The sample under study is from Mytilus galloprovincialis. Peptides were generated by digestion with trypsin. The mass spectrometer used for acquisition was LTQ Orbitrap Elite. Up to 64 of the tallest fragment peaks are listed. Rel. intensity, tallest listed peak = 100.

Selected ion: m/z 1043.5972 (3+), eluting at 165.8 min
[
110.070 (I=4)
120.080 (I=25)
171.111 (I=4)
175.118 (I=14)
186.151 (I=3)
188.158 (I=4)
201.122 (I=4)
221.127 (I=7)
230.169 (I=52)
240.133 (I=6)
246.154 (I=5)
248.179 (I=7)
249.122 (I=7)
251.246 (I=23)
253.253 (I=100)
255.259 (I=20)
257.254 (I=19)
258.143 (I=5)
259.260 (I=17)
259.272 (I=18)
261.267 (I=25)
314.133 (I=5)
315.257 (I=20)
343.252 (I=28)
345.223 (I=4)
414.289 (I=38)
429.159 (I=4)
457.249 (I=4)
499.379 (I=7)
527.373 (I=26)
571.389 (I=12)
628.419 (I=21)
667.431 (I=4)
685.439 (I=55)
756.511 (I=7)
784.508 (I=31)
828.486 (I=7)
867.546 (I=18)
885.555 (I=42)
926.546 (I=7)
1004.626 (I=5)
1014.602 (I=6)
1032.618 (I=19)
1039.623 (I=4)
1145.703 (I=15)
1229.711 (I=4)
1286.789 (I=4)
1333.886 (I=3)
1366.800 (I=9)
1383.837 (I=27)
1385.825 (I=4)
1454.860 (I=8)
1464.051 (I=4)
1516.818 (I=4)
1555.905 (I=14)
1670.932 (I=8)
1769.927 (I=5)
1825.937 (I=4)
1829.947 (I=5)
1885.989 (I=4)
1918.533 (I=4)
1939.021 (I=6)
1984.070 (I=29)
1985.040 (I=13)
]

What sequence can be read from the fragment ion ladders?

The neutral mass is 3127.770 Da for the 3+ precursor at m/z 1043.5972.

The y-ion series, read from the C-terminus, with a start of 19.018 (water plus a proton):
y1 175.118: +156.100 = R
y2 246.154: +71.036 = A
y3 345.223: +99.069 = V
y5 571.389: +226.166 = tentatively L/I + L/I
y7 828.486: +257.097 = a gap, perhaps A + W, or C(+57.02) + P, or E + Q
y9 1286.789: +458.303 = a gap, perhaps K(+229.16) + T
y10 1383.837: +97.048 = P
y ion 1984.070: +600.233 = residues left unassigned
Step from the final y ion to the whole peptide (MH+): 1144.71 = residues left unassigned

b series, N-terminal end first, starting from the mass of a proton (1.007):
b1 343.252: +342.245 = L/I with the terminal +229.16
b2 414.289: +71.037 = A
b3 527.373: +113.084 = L/I
b4 628.419: +101.046 = T
b5 685.439: +57.020 = G
b6 784.508: +99.069 = V
b7 885.555: +101.047 = T
b8 1032.618: +147.063 = F
b9 1145.703: +113.085 = L/I

Combined: (tmt)-LALTGVTFL[600.233]P[458.303][257.097][226.166]VAR. These steps give only the mass of each gap. I and L are not distinguished.

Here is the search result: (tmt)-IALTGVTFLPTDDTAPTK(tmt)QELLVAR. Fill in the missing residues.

PTDDTA weighs 600.239, for the gap of 600.233.
TK(tmt) weighs 458.306, for the gap of 458.303.
QE weighs 257.101, for the gap of 257.097.
LL weighs 226.168, for the gap of 226.166.
Peptide mass: 3127.790 Da (calculated).

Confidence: confident
Peak identities: {"b5": 685.439, "intact tag": 230.169, "b7": 885.555, "b2": 414.289, "b6": 784.508, "y16": 1984.070, "b1": 343.252, "y10": 1383.837, "b3": 527.373, "immonium F": 120.080, "b4": 628.419, "a1": 315.257, "b8": 1032.618, "b7-H2O": 867.546, "b9": 1145.703, "y1": 175.118, "y5": 571.389, "a3": 499.379, "int PTK(tmt)QEL": 926.546, "a6": 756.511, "int TF": 249.122, "int TF-CO": 221.127, "y7": 828.486, "int TGV-H2O": 240.133, "b8-H2O": 1014.602, "a8": 1004.626, "int PTD": 314.133, "y2": 246.154, "int TGV": 258.143, "int PTDD": 429.159, "b5-H2O": 667.431, "int VA": 171.111, "int VT": 201.122, "y9": 1286.789, "y3": 345.223}